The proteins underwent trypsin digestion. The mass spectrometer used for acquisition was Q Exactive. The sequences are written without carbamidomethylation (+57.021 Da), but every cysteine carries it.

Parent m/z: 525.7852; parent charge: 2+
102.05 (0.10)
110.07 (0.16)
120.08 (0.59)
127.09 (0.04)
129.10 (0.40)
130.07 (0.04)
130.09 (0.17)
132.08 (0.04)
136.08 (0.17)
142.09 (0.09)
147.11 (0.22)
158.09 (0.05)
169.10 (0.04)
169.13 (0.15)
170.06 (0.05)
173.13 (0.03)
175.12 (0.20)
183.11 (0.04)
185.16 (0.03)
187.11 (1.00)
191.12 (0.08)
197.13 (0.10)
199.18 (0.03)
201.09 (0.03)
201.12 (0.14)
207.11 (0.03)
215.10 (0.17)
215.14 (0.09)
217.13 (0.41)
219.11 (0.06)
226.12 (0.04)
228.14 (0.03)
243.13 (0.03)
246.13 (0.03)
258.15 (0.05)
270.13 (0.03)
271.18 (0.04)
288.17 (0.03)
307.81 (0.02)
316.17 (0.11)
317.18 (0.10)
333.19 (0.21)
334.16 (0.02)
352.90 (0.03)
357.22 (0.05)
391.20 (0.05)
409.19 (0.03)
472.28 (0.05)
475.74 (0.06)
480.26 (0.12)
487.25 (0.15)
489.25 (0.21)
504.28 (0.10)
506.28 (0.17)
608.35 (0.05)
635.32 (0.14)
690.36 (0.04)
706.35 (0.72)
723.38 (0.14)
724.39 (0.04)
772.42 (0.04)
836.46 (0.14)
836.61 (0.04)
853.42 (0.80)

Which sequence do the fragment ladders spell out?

In neutral form, the 2+ precursor at m/z 525.7852 has a mass of 1049.556 Da.

y fragments, read from the C-terminus, starting with one water and one proton (19.018):
y1 147.11: +128.09 = K
y2 333.19: +186.08 = W
y3 480.26: +147.07 = F
y4 608.35: +128.09 = K
y5 723.38: +115.03 = D
y6 836.46: +113.08 = L/I
Subtracting the last y ion from MH+: 214.10 = a gap that fits D + V (order open)

The steps fix <214.10>LDKFWK, where a mass stands for residues that they leave open. L = Leu or Ile.

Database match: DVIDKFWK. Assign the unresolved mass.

214.10: DV, 214.095 by calculation
The whole peptide comes to 1049.555 Da, against 1049.556 measured.

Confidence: 0.99
Ions assigned: a2 at 187.11 | y5-NH3 at 706.35 | imm(F) at 120.08 | y1-H2O at 129.10 | y1 at 147.11 | y2 at 333.19 | y1-NH3 at 130.09 | b2 at 215.10 | y6 at 836.46 | y5 at 723.38 | y3 at 480.26 | y2-NH3 at 316.17 | int(IDKF) at 504.28 | y4 at 608.35 | int(DKF) at 391.20 | int(FW) at 334.16